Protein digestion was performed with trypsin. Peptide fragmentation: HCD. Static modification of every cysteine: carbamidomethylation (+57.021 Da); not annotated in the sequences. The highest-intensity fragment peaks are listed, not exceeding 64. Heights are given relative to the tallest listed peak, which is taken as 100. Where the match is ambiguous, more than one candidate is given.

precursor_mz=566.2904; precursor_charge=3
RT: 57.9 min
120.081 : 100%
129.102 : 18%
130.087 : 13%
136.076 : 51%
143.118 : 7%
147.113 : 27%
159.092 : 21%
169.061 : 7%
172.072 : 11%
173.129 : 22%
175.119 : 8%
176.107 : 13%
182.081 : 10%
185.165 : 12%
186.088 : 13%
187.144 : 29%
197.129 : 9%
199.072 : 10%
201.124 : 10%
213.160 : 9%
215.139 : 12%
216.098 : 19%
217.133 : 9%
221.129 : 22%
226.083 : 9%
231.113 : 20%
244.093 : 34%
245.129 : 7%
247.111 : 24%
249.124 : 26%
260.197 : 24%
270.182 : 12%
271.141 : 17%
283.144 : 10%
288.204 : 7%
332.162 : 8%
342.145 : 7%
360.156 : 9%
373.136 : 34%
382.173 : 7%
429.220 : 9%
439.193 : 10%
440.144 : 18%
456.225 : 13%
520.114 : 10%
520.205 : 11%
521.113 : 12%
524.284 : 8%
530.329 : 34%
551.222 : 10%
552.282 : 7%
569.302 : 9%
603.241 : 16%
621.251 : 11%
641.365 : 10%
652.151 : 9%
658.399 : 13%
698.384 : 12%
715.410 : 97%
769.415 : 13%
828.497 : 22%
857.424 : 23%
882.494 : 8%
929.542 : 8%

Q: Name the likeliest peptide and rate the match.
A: NEEFTFTLGQGNVIK, probability 99%

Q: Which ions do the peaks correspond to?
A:
y1: 147.113
y2: 260.197
y5: 530.329
y7: 715.410
y8: 828.497
y9: 929.542
b2: 244.093
b3: 373.136
b4: 520.205
b5: 621.251
y1-H2O: 129.102
y1-NH3: 130.087
y6-NH3: 641.365
y7-NH3: 698.384
b2-H2O: 226.083
b5-H2O: 603.241
a2: 216.098
internal-GN: 172.072
internal-VI-CO: 185.165
internal-GQ: 186.088
internal-TL-CO: 187.144
internal-TL-H2O: 197.129
internal-VI: 213.160
internal-TL: 215.139
internal-FT-CO: 221.129
internal-FT-H2O: 231.113
internal-FT: 249.124
internal-GNV: 271.141
Imm-F: 120.081

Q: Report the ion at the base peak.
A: m/z 120.081: Imm-F, the immonium ion of phenylalanine.

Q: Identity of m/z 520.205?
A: The peak at m/z 520.205 is assigned to b4, which represents the first 4 residues (NEEF), charge 1+.

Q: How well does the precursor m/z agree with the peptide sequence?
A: Taking 566.2895 as the calculated m/z, the error equals +1.5 ppm.